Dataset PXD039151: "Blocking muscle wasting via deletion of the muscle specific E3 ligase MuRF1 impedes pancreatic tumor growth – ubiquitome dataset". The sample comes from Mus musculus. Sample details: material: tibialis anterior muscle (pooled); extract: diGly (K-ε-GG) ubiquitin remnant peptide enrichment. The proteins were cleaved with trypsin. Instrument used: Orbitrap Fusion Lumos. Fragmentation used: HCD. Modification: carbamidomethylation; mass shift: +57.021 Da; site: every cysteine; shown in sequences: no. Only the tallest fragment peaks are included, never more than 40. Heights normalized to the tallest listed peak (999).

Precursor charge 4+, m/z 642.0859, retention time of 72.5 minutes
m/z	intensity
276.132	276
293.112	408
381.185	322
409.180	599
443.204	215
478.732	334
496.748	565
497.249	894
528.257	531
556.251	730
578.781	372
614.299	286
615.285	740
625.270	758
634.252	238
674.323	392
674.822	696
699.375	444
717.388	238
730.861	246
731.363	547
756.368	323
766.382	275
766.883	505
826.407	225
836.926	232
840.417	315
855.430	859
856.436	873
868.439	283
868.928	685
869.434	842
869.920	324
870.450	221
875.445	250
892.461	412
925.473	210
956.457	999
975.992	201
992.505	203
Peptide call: LGANLFTIGFAIYEVPKEM[+15.9949]HGNK
Confidence: 90%
Competing matches: none found
Molecular formula: C118H181N29O33S; Precursor mass error: +1.9 ppm; Cleavages seen: 6 of 22; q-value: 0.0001; Order not shown by the fragments: L1-T7, G9-F10, Y13-V15, P16-K23
Peak labels: 956.457 [y8], 478.732 [y8++], 674.323 [y11++], 730.861 [y12++], 766.382 [y13++], 868.439 [y15++], 717.388 [b7], 892.461 [y8-CH4SO], 699.375 [b7-H2O], 766.883 [y13++ 13C]